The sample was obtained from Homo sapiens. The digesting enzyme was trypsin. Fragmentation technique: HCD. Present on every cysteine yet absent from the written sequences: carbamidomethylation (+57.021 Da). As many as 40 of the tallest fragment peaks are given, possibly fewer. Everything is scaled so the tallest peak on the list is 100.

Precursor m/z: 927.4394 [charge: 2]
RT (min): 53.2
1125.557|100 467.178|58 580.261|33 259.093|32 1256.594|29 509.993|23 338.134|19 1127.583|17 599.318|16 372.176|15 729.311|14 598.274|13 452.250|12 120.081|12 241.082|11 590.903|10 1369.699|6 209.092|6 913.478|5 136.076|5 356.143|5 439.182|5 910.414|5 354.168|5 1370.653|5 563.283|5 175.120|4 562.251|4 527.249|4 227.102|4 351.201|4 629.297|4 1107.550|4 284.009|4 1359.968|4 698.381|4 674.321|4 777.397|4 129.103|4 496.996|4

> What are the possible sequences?
EPEELMPDSGAVFTFGK
Certainty: 99%

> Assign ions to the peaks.
mz,ion
351.201,y3
452.250,y4
599.318,y5
698.381,y6
913.478,y9
1125.557,y11
563.283,y11 2+
1256.594,y12
227.102,b2
356.143,b3
598.274,b5
729.311,b6
129.103,y1-H2O
1107.550,y11-H2O
209.092,b2-H2O
338.134,b3-H2O
467.178,b4-H2O
580.261,b5-H2O
241.082,internal EE-H2O
259.093,internal EE
354.168,internal EEL-H2O
372.176,internal EEL
527.249,internal PDSGAV
120.081,imm. F

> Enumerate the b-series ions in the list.
b2, b3, b5 and b6.

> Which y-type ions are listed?
y3, y4, y5, y6, y9, y11 and y12.

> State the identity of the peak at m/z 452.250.
The ion observed at m/z 452.250 is y4. It represents the last 4 residues (TFGK), charge 1+.